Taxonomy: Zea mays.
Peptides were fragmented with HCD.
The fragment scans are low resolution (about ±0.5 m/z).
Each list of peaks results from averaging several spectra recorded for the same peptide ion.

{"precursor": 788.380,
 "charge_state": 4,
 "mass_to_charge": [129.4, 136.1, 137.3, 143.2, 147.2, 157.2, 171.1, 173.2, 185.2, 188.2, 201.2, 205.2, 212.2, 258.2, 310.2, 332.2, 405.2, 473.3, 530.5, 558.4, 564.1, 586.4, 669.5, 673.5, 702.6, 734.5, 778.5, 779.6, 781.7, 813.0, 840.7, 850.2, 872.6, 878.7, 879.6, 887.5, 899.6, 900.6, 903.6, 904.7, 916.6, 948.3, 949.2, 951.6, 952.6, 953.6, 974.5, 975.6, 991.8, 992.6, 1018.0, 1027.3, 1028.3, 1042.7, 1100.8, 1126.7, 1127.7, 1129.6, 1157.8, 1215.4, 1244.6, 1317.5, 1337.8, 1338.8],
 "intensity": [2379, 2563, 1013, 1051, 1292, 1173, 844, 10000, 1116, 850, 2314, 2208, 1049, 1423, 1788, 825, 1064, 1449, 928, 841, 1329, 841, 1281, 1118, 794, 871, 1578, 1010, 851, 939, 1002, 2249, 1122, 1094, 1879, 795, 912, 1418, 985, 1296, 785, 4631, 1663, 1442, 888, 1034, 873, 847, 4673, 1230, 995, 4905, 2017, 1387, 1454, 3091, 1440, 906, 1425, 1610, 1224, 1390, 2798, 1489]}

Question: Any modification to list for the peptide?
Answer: Yes. Reportable: oxidation on M4.

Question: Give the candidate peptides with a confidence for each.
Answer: TVGM(ox)LGFDNFASPVHSHPNPENLSLYYK (99%)

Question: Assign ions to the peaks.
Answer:
| m/z | ion |
|---|---|
| 147.2 | y1 |
| 310.2 | y2 |
| 473.3 | y3 |
| 586.4 | y4 |
| 673.5 | y5 |
| 900.6 | y7 |
| 1126.7 | y9 |
| 564.1 | y9^2+ |
| 1337.8 | y11 |
| 669.5 | y11^2+ |
| 781.7 | y13^2+ |
| 850.2 | y14^2+ |
| 899.6 | y15^2+ |
| 948.3 | y16^2+ |
| 991.8 | y17^2+ |
| 1027.3 | y18^2+ |
| 1100.8 | y19^2+ |
| 1157.8 | y20^2+ |
| 1215.4 | y21^2+ |
| 1317.5 | y23^2+ |
| 878.7 | y23^3+ |
| 916.6 | y24^3+ |
| 201.2 | b2 |
| 258.2 | b3 |
| 405.2 | b4 |
| 951.6 | b9 |
| 887.5 | b25-18^3+ |
| 173.2 | a2 |
| 136.1 | Y immonium |
| 952.6 | b9 isotope |
| 1127.7 | y9 isotope |
| 1338.8 | y11 isotope |